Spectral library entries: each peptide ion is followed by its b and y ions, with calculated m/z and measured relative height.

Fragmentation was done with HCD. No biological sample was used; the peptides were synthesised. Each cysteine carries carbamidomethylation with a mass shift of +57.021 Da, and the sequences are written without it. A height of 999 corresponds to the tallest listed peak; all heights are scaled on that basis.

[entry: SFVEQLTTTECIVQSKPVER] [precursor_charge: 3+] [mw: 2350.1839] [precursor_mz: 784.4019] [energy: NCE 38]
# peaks
[175.119] 330 <y1+>
[235.108] 999 <b2+>
[304.162] 50 <y2+>
[334.176] 250 <b3+>
[463.219] 50 <b4+>
[500.283] 809 <y4+>
[608.329] 90 <y10++>
[628.378] 270 <y5+>
[715.410] 509 <y6+>
[723.375] 50 <y12++>
[773.898] 30 <y13++>
[824.422] 40 <y14++>
[843.468] 579 <y7+>
[942.537] 669 <y8+>
[1055.621] 200 <y9+>
[1215.651] 240 <y10+>
[1344.694] 130 <y11+>
[1445.742] 110 <y12+>
[1546.789] 50 <y13+>
//

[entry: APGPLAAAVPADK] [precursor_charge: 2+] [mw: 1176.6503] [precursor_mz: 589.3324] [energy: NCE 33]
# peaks
[147.113] 380 <y1+>
[169.097] 210 <b2+>
[226.119] 240 <b3+>
[262.140] 180 <y2+>
[333.177] 90 <y3+>
[430.230] 999 <y4+>
[436.255] 240 <b5+>
[476.777] 230 <y10++>
[505.287] 30 <y11++>
[507.293] 220 <b6+>
[529.298] 120 <y5+>
[553.814] 310 <y12++>
[578.330] 260 <b7+>
[600.335] 220 <y6+>
[649.367] 100 <b8+>
[671.372] 480 <y7+>
[742.409] 509 <y8+>
[748.435] 130 <b9+>
[855.493] 120 <y9+>
[952.546] 110 <y10+>
[1009.568] 190 <y11+>
//

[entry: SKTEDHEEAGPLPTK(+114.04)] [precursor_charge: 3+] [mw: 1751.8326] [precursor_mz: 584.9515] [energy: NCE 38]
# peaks
[216.134] 360 <b2+>
[261.156] 849 <y1+>
[317.182] 40 <b3+>
[349.659] 80 <b6++>
[362.203] 529 <y2+>
[414.180] 80 <b7++>
[446.225] 20 <b4+>
[459.256] 999 <y3+>
[478.701] 100 <b8++>
[514.220] 60 <b9++>
[542.731] 320 <b10++>
[561.251] 70 <b5+>
[572.340] 30 <y4+>
[591.257] 390 <b11++>
[647.799] 80 <b12++>
[669.393] 30 <y5+>
[698.310] 140 <b6+>
[726.414] 20 <y6+>
[827.353] 80 <b7+>
[956.396] 80 <b8+>
[1027.433] 120 <b9+>
[1084.454] 519 <b10+>
[1181.507] 40 <b11+>
[1294.591] 130 <b12+>
//